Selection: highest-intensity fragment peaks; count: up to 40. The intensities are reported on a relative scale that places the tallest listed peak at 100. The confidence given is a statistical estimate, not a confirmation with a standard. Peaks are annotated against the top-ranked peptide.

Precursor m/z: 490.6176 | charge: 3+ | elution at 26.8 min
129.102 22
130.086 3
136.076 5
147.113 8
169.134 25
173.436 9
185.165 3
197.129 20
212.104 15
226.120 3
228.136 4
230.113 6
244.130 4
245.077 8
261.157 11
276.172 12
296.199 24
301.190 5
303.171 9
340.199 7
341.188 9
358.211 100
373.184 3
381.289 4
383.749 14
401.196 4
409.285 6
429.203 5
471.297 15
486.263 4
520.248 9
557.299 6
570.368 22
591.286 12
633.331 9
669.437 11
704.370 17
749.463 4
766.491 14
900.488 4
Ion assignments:
- y1 +K, 147.113
- y2 +N, 261.157
- y3 +P, 358.211
- y4 +I, 471.297
- y5 +V, 570.368
- y6 +V, 669.437
- y7 +P, 766.491
- y7^2, 383.749
- b2 +FK, 276.172
- b4 +DE, 520.248
- b5 +I, 633.331
- b6 +A, 704.370
- b8 +PV, 900.488
- y1-H2O, 129.102
- y1-NH3, 130.086
- y2-NH3, 244.130
- y3-H2O, 340.199
- y3-NH3, 341.188
- y7-NH3, 749.463
- int PV-CO, 169.134
- int PV, 197.129
- int PN, 212.104
- int DE, 245.077
- int PVV, 296.199
- int PVVI, 409.285
- int DEIA, 429.203
- int KDEI, 486.263
Top hit: FKDEIAPVVIPNK
Posterior probability: 99%
Modifications: none
Chemical formula: C69H112N16O19
Share of listed intensity explained: 85%
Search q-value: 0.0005
Taxon: Fusobacterium nucleatum
Residues the ladder does not order: F1-K2, D3-E4

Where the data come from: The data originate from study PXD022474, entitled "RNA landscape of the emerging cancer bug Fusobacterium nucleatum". The specimen is from Fusobacterium nucleatum subsp. nucleatum ATCC 23726. Recorded for this sample: strain: ATCC 23726. The peptides result from digestion with trypsin. MS2 spectra: HCD, acquired on Orbitrap Fusion.